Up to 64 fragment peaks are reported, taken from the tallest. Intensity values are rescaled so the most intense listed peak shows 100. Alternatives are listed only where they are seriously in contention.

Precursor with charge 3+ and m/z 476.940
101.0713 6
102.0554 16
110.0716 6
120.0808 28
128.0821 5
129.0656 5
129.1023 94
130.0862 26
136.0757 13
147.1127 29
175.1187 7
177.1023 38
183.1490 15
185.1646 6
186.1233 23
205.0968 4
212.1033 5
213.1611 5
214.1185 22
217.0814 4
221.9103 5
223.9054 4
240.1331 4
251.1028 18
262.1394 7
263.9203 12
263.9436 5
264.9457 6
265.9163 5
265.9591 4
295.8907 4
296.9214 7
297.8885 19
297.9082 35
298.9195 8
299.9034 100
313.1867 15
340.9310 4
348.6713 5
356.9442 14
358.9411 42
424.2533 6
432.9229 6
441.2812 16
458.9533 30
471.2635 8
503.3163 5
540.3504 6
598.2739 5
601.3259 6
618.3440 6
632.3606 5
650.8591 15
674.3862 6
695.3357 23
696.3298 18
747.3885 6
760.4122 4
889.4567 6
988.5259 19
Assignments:
  147.1127 y1 +K
  262.1394 y2 +D
  503.3163 y4 +KI
  632.3606 y5 +E
  760.4122 y6 +Q
  889.4567 y7 +E
  988.5259 y8 +V
  601.3259 y10²⁺ +NV
  650.8591 y11²⁺ +V
  441.2812 b4
  540.3504 b5 +V
  129.1023 y1-H2O
  130.0862 y1-NH3
  424.2533 b4-NH3
  471.2635 prec-NH3³⁺
  101.0713 immonium Q
  102.0554 immonium E
Call: KVNVVEQEKIDK (prob. 0.99)
Mods: none; Calculated mass: 1427.7984 Da; Explained intensity: 31%; Neutral mass: 1427.798 Da

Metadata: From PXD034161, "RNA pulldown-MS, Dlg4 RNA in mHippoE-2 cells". Sample: Mus musculus. Recorded for this sample: strain: mHippoE-2; material: hippocampal cell line lysate; extract: RNA pulldown, streptavidin-agarose, biotin elution. Proteins were subjected to digestion with trypsin. The experiment used Q Exactive HF as its mass spectrometer.